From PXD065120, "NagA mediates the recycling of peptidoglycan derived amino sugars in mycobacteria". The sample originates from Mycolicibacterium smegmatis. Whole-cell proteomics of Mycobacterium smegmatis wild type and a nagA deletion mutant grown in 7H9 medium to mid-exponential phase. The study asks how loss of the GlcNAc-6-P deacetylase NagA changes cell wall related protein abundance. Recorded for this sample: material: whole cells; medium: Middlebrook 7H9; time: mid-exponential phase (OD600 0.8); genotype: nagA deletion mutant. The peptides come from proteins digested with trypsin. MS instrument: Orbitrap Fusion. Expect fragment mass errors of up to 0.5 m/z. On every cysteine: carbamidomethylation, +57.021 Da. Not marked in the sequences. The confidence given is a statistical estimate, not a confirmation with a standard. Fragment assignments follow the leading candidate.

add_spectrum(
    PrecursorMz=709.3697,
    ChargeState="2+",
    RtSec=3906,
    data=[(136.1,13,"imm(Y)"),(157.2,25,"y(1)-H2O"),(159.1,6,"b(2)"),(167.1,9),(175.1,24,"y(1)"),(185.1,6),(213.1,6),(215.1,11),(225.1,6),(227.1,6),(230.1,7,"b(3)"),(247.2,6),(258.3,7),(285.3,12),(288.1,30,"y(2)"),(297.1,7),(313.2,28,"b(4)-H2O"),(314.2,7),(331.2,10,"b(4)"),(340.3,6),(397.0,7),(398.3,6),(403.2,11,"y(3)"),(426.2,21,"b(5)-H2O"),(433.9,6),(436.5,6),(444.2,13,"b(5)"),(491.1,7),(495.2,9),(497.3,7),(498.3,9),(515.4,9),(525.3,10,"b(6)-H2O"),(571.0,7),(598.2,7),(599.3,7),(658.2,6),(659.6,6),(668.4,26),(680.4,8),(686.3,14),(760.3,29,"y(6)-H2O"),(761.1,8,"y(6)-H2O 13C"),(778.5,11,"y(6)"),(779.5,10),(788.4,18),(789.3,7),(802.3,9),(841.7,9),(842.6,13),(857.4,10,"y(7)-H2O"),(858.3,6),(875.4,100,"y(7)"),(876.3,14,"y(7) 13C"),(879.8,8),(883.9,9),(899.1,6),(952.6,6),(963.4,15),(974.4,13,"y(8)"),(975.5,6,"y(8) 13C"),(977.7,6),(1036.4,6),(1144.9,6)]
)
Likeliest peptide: TGATLVPPYDDLR, probability 0.99
PTMs: none; Chemical formula: C63H100N16O21; Monoisotopic mass: 1416.7249 Da; Error: -0.0 ppm; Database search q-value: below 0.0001; Protein: L-threonine dehydratase (ilvA, I7FDH8); Protein positions: 157-169; Stretches of unproven order: T1-G2, P8-D10